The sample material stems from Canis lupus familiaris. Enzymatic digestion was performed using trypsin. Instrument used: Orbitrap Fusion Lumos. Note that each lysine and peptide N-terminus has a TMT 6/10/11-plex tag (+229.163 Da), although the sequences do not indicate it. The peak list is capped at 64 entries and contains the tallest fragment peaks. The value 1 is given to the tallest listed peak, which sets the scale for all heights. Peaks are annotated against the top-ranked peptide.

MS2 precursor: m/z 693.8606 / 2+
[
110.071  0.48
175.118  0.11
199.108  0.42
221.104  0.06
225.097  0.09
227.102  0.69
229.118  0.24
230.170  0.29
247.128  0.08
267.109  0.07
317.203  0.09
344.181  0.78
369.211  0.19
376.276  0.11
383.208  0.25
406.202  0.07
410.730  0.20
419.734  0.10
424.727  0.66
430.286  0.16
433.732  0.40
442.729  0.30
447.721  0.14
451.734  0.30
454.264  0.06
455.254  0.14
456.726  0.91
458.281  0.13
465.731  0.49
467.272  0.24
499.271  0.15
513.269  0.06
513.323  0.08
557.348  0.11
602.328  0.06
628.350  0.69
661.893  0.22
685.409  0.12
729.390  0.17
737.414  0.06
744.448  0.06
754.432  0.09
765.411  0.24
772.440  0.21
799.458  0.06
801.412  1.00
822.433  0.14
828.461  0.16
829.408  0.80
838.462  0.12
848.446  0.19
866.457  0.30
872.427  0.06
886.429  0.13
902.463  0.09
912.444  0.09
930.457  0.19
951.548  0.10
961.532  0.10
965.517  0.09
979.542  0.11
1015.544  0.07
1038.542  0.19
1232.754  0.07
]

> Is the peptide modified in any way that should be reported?
Yes. The peptide carries the following: oxidation on M3.

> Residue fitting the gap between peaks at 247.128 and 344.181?
Spacing 97.053 -> proline (P), residue mass 97.053.

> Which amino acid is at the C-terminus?
Valine (V).

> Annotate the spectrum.
247.128 (y_2+ +EV) | 344.181 (y_3+ +P) | 317.203 (b_1+ +S) | 430.286 (b_2+ +L) | 829.408 (b_5+ +M(ox)DH) | 930.457 (b_6+ +T) | 465.731 (b_6++) | 229.118 (y_2-H2O+) | 513.323 (b_3-CH4SO+) | 628.350 (b_4-CH4SO+) | 765.411 (b_5-CH4SO+) | 406.202 (b_5-H2O++) | 866.457 (b_6-CH4SO+) | 912.444 (b_6-H2O+) | 456.726 (b_6-H2O++) | 979.542 (b_7-CH4SO+) | 513.269 (b_7-H2O++) | 801.412 (a_5+) | 902.463 (a_6+) | 110.071 (imm(H)) | 230.170 (tag ion)

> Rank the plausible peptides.
1) SLM(ox)DHTIPEV: 0.99

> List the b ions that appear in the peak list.
b1, b2, b5 and b6.

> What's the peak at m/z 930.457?
You are looking at b_6+ at m/z 930.457, which corresponds to the first 6 residues (SLMDHT), charge 1+.